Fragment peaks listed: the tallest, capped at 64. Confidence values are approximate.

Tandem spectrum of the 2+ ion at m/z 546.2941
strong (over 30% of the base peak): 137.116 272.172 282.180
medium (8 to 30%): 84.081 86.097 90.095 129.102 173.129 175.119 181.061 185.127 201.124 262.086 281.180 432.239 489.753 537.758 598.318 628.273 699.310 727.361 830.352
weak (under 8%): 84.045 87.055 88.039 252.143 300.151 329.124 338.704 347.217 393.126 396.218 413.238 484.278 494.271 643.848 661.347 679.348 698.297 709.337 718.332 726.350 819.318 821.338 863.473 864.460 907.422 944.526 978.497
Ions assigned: 185.127 = y1; 300.151 = y2; 413.238 = y3; 484.278 = y4; 598.318 = y5; 727.361 = y6; 863.473 = y7; 432.239 = y7++; 978.497 = y8; 489.753 = y8++; 494.271 = b4; 679.348 = b6; 347.217 = b3-H2O; 201.124 = a2; 84.045 = imm E-H2O; 86.097 = imm L/I; 87.055 = imm N; 88.039 = imm D
Putative peptide: LDK[Label:13C(6)15N(2)]ENALDR[Label:13C(6)15N(4)] (65%); alternatively LDK[Label:13C(6)15N(2)]ENAIDR[Label:13C(6)15N(4)] (30%)
The I/L forms fit the peaks equally well.
Measured neutral mass: 1090.574 Da

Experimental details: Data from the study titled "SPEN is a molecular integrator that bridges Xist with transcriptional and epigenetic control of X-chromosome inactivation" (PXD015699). Sample origin: Mus musculus. Digestion: trypsin. Tandem mass spectra were obtained on Q Exactive HF-X by means of HCD fragmentation.